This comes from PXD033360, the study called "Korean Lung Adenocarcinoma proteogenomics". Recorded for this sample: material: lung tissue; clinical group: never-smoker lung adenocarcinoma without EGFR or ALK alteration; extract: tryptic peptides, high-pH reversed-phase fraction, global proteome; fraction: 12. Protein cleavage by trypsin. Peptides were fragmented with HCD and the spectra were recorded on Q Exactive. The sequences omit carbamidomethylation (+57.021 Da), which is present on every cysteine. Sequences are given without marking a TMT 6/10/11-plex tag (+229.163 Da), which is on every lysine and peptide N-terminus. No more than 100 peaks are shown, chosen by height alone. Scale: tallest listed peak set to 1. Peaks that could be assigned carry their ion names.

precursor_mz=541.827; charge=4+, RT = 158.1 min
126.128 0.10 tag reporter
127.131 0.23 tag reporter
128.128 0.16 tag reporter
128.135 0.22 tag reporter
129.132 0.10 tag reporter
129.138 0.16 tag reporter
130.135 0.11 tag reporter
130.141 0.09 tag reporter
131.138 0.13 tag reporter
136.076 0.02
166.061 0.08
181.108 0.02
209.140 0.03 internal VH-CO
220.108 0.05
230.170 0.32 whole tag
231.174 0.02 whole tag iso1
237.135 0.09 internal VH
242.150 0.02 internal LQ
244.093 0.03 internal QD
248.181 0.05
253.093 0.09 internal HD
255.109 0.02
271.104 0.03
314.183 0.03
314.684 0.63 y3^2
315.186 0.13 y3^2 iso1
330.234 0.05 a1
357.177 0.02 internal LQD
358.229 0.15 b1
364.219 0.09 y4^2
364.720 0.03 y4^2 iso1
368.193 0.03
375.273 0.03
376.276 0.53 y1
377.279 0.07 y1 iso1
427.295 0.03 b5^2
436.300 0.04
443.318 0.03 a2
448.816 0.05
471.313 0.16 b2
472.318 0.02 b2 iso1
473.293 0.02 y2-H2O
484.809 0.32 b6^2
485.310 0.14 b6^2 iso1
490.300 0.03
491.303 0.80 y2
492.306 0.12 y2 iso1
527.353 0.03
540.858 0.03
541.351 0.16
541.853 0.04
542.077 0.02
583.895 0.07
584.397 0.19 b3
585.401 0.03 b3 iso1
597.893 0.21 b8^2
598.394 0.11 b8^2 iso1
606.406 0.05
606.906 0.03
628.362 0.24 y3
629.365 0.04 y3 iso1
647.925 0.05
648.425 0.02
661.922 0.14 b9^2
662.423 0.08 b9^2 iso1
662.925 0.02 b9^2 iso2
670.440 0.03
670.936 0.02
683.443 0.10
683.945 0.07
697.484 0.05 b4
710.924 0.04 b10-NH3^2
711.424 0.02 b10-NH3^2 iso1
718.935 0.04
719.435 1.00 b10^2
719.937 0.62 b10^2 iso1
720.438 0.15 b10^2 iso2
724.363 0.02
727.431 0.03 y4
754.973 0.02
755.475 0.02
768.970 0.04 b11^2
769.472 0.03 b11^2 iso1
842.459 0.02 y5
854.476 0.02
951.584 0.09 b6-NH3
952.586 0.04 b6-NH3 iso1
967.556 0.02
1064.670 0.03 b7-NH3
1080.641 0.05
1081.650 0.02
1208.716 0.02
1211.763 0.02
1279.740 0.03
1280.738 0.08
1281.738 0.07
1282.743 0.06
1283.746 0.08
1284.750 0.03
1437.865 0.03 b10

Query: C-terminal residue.
That is lysine (K).

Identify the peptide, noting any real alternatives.
QLIIRDILQDVHDK
Est. probability: 0.99

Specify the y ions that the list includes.
y1, y2, y3, y4 and y5.

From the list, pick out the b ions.
b1, b2, b3, b4, b5, b6, b8, b9, b10 and b11.